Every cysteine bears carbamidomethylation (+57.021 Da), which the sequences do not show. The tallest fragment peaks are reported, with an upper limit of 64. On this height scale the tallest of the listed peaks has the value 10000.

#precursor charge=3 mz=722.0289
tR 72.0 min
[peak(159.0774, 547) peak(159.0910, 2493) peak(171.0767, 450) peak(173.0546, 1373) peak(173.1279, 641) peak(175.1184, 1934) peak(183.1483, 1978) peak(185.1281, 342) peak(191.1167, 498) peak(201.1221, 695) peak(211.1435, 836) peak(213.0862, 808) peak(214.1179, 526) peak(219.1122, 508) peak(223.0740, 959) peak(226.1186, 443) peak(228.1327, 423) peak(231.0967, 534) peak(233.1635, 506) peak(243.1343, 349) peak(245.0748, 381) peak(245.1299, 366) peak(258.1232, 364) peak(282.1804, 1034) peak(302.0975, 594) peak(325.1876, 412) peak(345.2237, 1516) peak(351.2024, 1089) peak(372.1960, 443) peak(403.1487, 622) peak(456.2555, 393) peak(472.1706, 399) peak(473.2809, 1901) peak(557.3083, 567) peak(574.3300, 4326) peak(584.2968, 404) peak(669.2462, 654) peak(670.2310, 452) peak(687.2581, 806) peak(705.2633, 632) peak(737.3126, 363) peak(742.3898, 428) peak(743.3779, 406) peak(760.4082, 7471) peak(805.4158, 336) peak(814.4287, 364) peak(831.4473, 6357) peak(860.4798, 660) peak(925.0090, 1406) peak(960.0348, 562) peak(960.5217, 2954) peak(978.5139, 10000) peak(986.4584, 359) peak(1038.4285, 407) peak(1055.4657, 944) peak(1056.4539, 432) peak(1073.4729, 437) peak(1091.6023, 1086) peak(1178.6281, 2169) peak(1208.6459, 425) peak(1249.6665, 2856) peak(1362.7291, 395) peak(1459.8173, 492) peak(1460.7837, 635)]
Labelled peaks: internal-AS = 159.08, imm W = 159.09, b2 = 173.05, internal-SI-CO = 173.13, y1 = 175.12, internal-PI-CO = 183.15, internal-IA = 185.13, internal-FA-CO = 191.12, internal-SI = 201.12, internal-PI = 211.14, internal-ET-H2O = 213.09, internal-FA = 219.11, internal-ET = 231.10, internal-N(+0.98)E = 245.07, internal-AW = 258.12, internal-PIA = 282.18, b3 = 302.10, internal-NPI = 325.19, y3 = 345.22, y6-NH3^2 = 372.20, b4 = 403.15, y4-NH3 = 456.26, b5-H2O = 472.17, y4 = 473.28, y5-NH3 = 557.31, y5 = 574.33, b7-H2O = 687.26, b7 = 705.26, y6-H2O = 742.39, y6-NH3 = 743.38, y6 = 760.41, y7-NH3 = 814.43, y7 = 831.45, y8 = 978.51, b11-H2O = 1055.47, b11-NH3 = 1056.45, b11 = 1073.47, y9 = 1091.60, y10 = 1178.63, y11 = 1249.67, y13 = 1459.82
Ranking:
- GN(+0.98)ETSTNPIASIFAWTQGLR	0.95
Mass error: +2.4 ppm | Share of listed intensity explained: 80% | Backbone bonds with an ion: 14 of 19 | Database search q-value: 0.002 | Observed mass: 2163.065 Da | Order not shown by the fragments: G1-N2, S5-N7, P8-I9, G18-L19

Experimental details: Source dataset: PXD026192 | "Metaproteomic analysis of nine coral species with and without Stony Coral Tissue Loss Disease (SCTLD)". Conditions of this sample: organism: Dichocoenia stokesii; material: coral nubbin (tissue with skeleton). For digestion, trypsin was used. Instrument | Orbitrap Fusion Lumos.